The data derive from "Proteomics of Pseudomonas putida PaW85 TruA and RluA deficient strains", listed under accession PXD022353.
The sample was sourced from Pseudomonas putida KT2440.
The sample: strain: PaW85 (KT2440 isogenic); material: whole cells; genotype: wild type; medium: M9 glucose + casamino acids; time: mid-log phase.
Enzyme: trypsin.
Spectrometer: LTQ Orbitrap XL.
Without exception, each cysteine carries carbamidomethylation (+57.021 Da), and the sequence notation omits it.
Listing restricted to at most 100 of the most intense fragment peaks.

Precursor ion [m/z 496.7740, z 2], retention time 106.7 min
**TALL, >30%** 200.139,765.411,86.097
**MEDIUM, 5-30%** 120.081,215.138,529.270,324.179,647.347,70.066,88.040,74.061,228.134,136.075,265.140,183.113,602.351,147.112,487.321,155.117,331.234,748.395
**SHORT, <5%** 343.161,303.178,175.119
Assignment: NLYDGVAIK
Reliability: 0.50
Competing matches: NLYDGVALK (0.50)
I/L variants: identical fragment masses.
Neutral mass: 991.533 Da
Peak identities, assuming the first:
* 147.11 = y1
* 331.23 = y3
* 487.32 = y5
* 602.35 = y6
* 765.41 = y7
* 228.13 = b2
* 748.40 = y7-NH3
* 200.14 = a2
* 343.16 = DGVA internal
* 86.10 = Imm-L/I
* 88.04 = Imm-D
* 136.08 = Imm-Y